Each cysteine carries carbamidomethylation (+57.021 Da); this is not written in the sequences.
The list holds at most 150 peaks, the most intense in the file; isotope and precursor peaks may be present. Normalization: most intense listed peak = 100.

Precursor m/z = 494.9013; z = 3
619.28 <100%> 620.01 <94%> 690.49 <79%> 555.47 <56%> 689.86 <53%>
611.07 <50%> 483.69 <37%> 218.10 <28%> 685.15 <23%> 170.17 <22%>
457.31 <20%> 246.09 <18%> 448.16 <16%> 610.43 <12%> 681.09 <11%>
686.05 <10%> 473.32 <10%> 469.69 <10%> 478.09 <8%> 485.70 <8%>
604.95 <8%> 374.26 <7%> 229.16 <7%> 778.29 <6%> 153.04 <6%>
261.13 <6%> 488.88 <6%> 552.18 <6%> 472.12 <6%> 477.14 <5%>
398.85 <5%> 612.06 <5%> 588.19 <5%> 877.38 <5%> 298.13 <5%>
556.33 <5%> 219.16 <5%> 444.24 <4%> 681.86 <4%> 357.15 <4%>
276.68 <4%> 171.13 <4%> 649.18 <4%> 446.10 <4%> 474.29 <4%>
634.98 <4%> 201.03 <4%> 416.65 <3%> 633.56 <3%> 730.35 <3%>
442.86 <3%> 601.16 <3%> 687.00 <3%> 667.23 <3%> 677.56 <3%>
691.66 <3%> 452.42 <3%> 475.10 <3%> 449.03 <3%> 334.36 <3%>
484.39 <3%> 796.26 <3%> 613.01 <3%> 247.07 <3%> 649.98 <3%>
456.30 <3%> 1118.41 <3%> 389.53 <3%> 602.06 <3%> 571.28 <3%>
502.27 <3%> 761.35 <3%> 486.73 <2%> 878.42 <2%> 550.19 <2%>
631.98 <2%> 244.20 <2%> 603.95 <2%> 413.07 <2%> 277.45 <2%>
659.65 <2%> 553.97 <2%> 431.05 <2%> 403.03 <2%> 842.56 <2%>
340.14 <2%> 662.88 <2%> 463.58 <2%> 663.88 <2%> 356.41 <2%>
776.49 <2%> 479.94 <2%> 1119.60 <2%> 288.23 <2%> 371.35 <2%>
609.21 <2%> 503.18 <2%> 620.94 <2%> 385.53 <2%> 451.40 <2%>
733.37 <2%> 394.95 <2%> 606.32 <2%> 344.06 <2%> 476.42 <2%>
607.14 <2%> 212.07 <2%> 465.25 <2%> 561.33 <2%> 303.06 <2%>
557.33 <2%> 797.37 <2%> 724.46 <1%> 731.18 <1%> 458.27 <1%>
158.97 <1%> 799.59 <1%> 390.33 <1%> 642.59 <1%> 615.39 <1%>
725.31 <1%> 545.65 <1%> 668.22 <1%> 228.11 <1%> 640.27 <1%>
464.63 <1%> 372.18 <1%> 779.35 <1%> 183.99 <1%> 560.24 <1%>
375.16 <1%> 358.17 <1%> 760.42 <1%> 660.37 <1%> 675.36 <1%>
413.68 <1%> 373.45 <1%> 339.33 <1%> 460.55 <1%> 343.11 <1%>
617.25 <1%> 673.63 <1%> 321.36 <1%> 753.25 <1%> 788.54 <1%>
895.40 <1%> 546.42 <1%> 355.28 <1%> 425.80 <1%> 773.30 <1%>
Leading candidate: NMQDVVEDYKNK, 99%
Modifications: none | Explained intensity: 32% | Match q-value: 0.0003 | Protein match: Keratin, type II cytoskeletal 1b (Krt77, Q6IFZ6) | Order taken from the database: D4-V5, Y9-K10, N11-K12
Peaks accounted for: 218.10 a2, 246.09 b2, 261.13 y2, 357.15 b3-NH3, 358.17 b3-NH3 M+1, 374.26 b3, 375.16 b3 M+1, 398.85 y6++, 448.16 y7++, 457.31 b8-H2O++ or y11+++, 552.18 y4, 555.47 y9++, 588.19 b5, 610.43 y10-H2O++, 619.28 y10++, 667.23 y5, 668.22 y5 M+1, 685.15 y11++, 796.26 y6, 797.37 y6 M+1

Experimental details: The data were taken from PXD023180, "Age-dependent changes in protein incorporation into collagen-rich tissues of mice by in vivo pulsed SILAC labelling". The biological source of the sample is Mus musculus. The digesting enzyme was trypsin. Note that fragmentation was by CID. Fragment m/z values are accurate only to about 0.5.